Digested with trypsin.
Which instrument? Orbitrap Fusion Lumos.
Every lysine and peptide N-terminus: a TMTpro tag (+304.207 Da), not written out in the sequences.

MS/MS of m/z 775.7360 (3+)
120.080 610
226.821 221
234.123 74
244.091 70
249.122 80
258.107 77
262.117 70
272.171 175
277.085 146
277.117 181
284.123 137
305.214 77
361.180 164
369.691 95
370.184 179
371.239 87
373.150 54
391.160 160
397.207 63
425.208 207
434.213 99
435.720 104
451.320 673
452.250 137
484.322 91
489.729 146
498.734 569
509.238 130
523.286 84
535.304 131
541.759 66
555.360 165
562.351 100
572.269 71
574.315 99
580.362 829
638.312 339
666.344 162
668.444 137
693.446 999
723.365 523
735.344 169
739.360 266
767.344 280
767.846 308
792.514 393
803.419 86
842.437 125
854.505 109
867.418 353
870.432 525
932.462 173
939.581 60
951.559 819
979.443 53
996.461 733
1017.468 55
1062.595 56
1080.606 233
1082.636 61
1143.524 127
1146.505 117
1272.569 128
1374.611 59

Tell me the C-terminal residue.
K, lysine.

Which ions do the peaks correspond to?
y1 (451.320), y2 (580.362), y3 (693.446), y4 (792.514), y5 (939.581), b1 (452.250), b2 (523.286), b3 (638.312), b4 (739.360), b5 (867.418), b6 (996.461), b7 (1143.524), b8 (1272.569), y2-H2O (562.351), b3-CH4SO (574.315), b5-CH4SO (803.419), b6-CH4SO (932.462), b6-NH3 (979.443), internal NF-CO (234.123), internal EN (244.091), internal EF-CO (249.122), internal QE (258.107), internal NF (262.117), internal EF (277.117), internal FEN-H2O (373.150), internal FEN (391.160), imm. F (120.080), cleaved tag (305.214)

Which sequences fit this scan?
1. M[+15.9949]ADTQEFENFVLEK (almost certain, 99%)

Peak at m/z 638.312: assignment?
What appears at m/z 638.312 is b3, namely the first 3 residues (MAD), charge 1+.

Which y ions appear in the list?
y1, y2, y3, y4 and y5.